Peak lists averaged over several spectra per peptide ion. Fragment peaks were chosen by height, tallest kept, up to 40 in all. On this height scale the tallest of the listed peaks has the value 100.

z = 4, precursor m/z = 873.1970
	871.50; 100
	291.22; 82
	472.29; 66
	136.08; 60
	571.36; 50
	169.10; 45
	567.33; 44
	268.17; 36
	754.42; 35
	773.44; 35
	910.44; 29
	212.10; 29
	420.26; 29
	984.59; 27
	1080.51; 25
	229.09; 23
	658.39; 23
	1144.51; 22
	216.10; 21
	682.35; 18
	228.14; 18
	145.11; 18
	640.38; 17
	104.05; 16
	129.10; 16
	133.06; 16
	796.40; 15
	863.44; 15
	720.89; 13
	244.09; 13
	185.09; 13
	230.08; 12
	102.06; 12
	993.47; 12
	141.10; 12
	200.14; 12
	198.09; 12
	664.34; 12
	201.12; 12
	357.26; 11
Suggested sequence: [iTRAQ4plex]-VIDVSNVIGTNTTPAVYSGSLLSM[Oxidation]NNDFEK[iTRAQ4plex] (90%)
Calculated monoisotopic mass: 3488.7589 Da
Organism: Plasmodium falciparum
Fragment matches:
- 102.06: immonium E
- 104.05: immonium M
- 136.08: immonium Y
- 141.10: PA-CO internal
- 145.11: cleaved tag
- 169.10: PA internal
- 198.09: TN-H2O internal
- 201.12: SL internal
- 216.10: TN internal
- 229.09: NN internal
- 230.08: ND internal
- 268.17: PAV internal
- 291.22: y1
- 357.26: b2
- 420.26: y2
- 472.29: b3
- 567.33: y3
- 571.36: b4
- 640.38: b5-H2O
- 658.39: b5
- 664.34: y4-H2O
- 682.35: y4
- 754.42: b6-H2O
- 796.40: y5
- 871.50: b7
- 910.44: y6
- 984.59: b8
- 993.47: y7-CH4SO
- 1080.51: y8-CH4SO
- 1144.51: y8

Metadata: Sample: Plasmodium falciparum. Note that fragmentation was by HCD.